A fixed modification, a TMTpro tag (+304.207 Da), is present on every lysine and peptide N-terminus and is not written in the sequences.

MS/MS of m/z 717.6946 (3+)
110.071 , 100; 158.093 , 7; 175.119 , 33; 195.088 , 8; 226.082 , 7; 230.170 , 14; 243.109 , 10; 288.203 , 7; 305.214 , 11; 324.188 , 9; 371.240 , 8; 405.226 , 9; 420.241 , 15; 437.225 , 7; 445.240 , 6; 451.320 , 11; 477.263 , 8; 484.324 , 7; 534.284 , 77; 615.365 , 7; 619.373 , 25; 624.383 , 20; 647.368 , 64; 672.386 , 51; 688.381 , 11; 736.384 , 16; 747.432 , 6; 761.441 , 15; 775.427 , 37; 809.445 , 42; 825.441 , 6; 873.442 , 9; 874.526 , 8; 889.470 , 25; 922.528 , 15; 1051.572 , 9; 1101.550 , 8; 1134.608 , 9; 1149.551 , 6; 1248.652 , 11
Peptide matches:
1) DGGLQNM[+15.9949]ELHGM[+15.9949]IMLR (confidence 65%)
2) DGGLQNM[+15.9949]ELHGMIM[+15.9949]LR (confidence 30%)
Measured neutral mass: 2150.062 Da
Fragment annotation (best match):
110.071 , 100 "immonium H"; 158.093 , 7 "y1-NH3"; 175.119 , 33 "y1"; 195.088 , 8 "int HG"; 226.082 , 7 "?"; 230.170 , 14 "?"; 243.109 , 10 "int QN"; 288.203 , 7 "y2"; 305.214 , 11 "whole tag"; 324.188 , 9 "?"; 371.240 , 8 "?"; 405.226 , 9 "y7-CH4SO^2"; 420.241 , 15 "b1"; 437.225 , 7 "y7^2"; 445.240 , 6 "?"; 451.320 , 11 "?"; 477.263 , 8 "b2"; 484.324 , 7 "?"; 534.284 , 77 "b3"; 615.365 , 7 "y5-CH4SO"; 619.373 , 25 "a4"; 624.383 , 20 "?"; 647.368 , 64 "b4"; 672.386 , 51 "y6-CH4SO"; 688.381 , 11 "?"; 736.384 , 16 "y6"; 747.432 , 6 "a5"; 761.441 , 15 "?"; 775.427 , 37 "b5"; 809.445 , 42 "y7-CH4SO"; 825.441 , 6 "?"; 873.442 , 9 "y7"; 874.526 , 8 "?"; 889.470 , 25 "b6"; 922.528 , 15 "y8-CH4SO"; 1051.572 , 9 "y9-CH4SO"; 1101.550 , 8 "b8-CH4SO"; 1134.608 , 9 "?"; 1149.551 , 6 "?"; 1248.652 , 11 "?"

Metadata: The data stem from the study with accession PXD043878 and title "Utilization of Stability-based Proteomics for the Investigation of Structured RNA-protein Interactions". Sample organism: Homo sapiens. Experimental condition: strain: LNCaP; material: nuclear lysate. The digest was prepared with trypsin. Tandem mass spectra were obtained on Orbitrap Exploris 480 by means of HCD fragmentation.